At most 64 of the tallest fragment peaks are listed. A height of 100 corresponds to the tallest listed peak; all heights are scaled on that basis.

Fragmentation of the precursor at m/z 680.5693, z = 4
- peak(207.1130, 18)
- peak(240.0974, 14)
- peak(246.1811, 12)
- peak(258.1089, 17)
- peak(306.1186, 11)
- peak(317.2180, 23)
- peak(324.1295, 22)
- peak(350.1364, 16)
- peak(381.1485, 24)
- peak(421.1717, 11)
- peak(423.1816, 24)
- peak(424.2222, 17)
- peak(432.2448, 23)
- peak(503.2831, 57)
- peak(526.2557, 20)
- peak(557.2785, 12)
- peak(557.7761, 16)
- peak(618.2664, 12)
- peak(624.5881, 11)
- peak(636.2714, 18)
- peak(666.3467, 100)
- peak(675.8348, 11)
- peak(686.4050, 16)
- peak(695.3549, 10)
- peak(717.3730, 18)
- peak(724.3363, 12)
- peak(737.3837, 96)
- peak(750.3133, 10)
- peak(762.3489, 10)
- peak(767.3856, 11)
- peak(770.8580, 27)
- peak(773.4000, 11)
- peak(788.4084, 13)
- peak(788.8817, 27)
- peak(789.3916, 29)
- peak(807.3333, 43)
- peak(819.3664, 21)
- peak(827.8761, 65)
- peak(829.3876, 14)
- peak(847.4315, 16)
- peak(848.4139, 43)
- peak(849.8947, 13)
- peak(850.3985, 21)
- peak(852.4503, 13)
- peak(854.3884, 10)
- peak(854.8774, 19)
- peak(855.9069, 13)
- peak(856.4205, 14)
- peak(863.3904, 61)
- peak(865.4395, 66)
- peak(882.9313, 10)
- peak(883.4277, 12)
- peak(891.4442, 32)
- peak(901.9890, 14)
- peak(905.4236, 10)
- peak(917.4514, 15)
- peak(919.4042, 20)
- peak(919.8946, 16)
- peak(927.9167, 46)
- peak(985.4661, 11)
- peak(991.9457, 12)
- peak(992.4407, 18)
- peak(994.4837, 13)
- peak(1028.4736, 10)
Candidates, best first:
1) ADHGPSANGMAFRVENAEQAYADAVK (high, 99%)
Formula: C115H175N35O40S
Calculated monoisotopic mass: 2718.2456 Da
Mass error: +0.9 ppm
Matched intensity: 71%
Backbone bonds with an ion: 16 of 25
Protein: 4-hydroxyphenylpyruvate dioxygenase (CCNA_02616, A0A0H3CB33)
Location: 73-98
Protein's organism: Caulobacter vibrioides
Measured neutral mass: 2718.248 Da
Ion assignments: 240.0974 internal-EQ-H2O, 246.1811 y2, 258.1089 internal-EQ, 306.1186 b3-H2O, 317.2180 y3, 324.1295 b3, 350.1364 internal-YAD, 381.1485 b4, 421.1717 internal-AYAD, 424.2222 y8-H2O^2, 432.2448 y4, 503.2831 y5, 618.2664 b7-H2O, 636.2714 b7, 666.3467 y6, 737.3837 y7, 750.3133 b8, 770.8580 b15^2, 807.3333 b9, 819.3664 b16-NH3^2, 827.8761 b16^2, 847.4315 y8-H2O, 848.4139 y8-NH3, 854.3884 b17-H2O^2, 854.8774 b17-NH3^2, 863.3904 b17^2, 865.4395 y8, 882.9313 y16-NH3^2, 883.4277 y16-NH3^2 isotope, 891.4442 y16^2, 919.4042 b18-NH3^2, 927.9167 b18^2, 985.4661 y18^2, 991.9457 b19^2, 992.4407 b19^2 isotope, 994.4837 y9

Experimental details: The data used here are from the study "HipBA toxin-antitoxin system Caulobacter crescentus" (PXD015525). The sample analysed here came from Caulobacter vibrioides NA1000. Conditions of this sample: strain: NA1000; material: cells; genotype: wild type; time: exponential phase; medium: PYE; extract: SCX fraction, IMAC phosphopeptide enrichment. Proteolysis was carried out with trypsin. Note that the data were acquired on Q Exactive with HCD fragmentation.